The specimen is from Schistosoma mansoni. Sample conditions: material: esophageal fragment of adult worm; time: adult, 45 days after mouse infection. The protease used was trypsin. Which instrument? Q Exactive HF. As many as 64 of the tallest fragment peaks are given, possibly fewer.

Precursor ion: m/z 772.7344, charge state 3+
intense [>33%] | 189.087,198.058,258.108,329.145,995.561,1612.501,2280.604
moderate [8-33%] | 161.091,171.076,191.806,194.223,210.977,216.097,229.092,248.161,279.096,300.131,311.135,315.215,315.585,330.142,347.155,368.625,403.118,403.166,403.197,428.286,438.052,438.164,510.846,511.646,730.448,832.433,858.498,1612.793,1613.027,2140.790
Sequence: TSSAITNNAFTNVHQLGVNVTK
Assignment confidence: 90%
Chemical formula: C99H162N30O34
Calculated monoisotopic mass: 2315.1870 Da
Intensity explained: 50%
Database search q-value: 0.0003
Species: Schistosoma mansoni
Peak annotations: a2 = 161.091, b2-H2O = 171.076, b2 = 189.087, internal TN = 216.097, internal NN = 229.092, y2 = 248.161, b3-H2O = 258.108, internal NNA = 300.131, b4-H2O = 329.145, internal TNN = 330.142, b4 = 347.155, y7 = 730.448, y8 = 858.498, y9 = 995.561